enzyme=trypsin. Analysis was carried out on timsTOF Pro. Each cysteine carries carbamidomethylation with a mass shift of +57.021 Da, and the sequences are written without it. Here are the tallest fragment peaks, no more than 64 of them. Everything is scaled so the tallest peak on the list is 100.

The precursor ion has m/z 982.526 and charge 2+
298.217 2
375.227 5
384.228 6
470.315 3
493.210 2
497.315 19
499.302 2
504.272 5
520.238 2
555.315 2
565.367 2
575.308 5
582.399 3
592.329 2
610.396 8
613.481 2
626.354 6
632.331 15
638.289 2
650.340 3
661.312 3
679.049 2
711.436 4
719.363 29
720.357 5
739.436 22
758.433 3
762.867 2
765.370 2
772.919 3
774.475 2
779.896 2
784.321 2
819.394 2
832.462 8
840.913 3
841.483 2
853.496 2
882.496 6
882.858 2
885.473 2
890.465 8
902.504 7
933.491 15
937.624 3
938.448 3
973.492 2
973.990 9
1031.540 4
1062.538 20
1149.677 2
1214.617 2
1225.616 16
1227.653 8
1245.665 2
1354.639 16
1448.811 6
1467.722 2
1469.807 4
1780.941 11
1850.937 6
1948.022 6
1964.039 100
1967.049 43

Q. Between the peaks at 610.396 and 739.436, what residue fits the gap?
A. Spacing 129.040 -> glutamate (E), residue mass 129.043.

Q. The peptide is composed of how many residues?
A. Residues: 18.

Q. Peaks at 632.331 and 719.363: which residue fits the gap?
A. The peaks are 87.032 apart, matching serine (S) with residue mass 87.032.

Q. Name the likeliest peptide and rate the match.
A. LAQALLEYETLSGAEIDK
Posterior probability: 99%
Close rivals: none close

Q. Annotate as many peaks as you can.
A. internal ALL = 298.22, y3 = 375.23, b4 = 384.23, b5 = 497.32, y4 = 504.27, y5 = 575.31, a6 = 582.40, b6 = 610.40, y6 = 632.33, y7 = 719.36, b7 = 739.44, y8 = 832.46, b8-NH3 = 885.47, y16++ = 890.47, b8 = 902.50, y9 = 933.49, prec-H2O++ = 973.49, prec-NH3++ = 973.99, b9 = 1031.54, y10 = 1062.54, y11 = 1225.62, b11-H2O = 1227.65, b11 = 1245.67, y12 = 1354.64, y13 = 1467.72, y17 = 1850.94, prec = 1964.04